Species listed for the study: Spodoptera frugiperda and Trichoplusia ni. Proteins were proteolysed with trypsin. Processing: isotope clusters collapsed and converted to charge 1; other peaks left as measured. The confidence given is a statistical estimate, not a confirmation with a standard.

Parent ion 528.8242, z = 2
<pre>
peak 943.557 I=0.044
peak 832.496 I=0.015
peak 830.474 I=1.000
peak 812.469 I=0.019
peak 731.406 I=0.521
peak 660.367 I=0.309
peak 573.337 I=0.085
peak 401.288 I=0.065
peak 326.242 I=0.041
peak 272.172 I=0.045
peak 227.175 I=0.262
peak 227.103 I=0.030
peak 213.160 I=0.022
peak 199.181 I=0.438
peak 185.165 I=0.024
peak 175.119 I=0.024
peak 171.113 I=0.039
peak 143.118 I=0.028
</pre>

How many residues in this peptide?
10 amino acid residues.

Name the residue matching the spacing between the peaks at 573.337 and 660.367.
The separation is 87.030, consistent with serine (S) at residue mass 87.032.

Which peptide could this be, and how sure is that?
  LIVASGDIIR: 99%

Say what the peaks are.
143.118 (int VA-CO), 171.113 (int VA), 175.119 (y1), 185.165 (int IV-CO), 199.181 (a2), 213.160 (int IV), 227.175 (b2), 326.242 (b3), 401.288 (y3), 573.337 (y5), 660.367 (y6), 731.406 (y7), 812.469 (y8-H2O), 830.474 (y8), 943.557 (y9)